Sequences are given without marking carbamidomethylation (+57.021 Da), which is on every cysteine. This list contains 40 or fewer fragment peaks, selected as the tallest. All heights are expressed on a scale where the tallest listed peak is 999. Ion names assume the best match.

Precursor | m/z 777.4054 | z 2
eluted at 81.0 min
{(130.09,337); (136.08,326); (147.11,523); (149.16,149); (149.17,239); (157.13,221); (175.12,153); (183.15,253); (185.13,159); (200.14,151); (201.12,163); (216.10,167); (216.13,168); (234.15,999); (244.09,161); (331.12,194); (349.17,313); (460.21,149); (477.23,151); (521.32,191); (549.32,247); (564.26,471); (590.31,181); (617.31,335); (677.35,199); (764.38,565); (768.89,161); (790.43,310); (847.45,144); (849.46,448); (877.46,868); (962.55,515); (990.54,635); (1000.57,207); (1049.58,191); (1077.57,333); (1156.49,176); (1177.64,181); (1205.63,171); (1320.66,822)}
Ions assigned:
y1 +K 147.11
y2 +S 234.15
y3 +D 349.17
y4 +Q 477.23
y5 +S 564.26
y6 +L 677.35
y7 +L 790.43
b5 617.31
b6 +F 764.38
b7 +L 877.46
b8 +L 990.54
b9 +S 1077.57
b10 +Q 1205.63
b11 +D 1320.66
y1-NH3 130.09
y2-H2O 216.13
y4-NH3 460.21
a7 849.46
a8 962.55
a9 1049.58
a10 1177.64
p-NH3++ 768.89
internal LS 201.12
internal SQ 216.10
internal QD 244.09
internal SQD 331.12
Peptide call: RLMSEFLLSQDSK (99%)
Precursor error: +2.8 ppm | Explained intensity: 77% | Cleavages seen: 8 of 12 | Taxon: Fusobacterium nucleatum | Precursor neutral mass: 1552.796 Da

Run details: Species: Fusobacterium nucleatum subsp. nucleatum ATCC 23726. Conditions of this sample: strain: ATCC 23726; material: cells; genome: NZ_CP028109.1. Enzymatic digestion was performed using trypsin. Note that the data were acquired on Orbitrap Fusion with HCD fragmentation.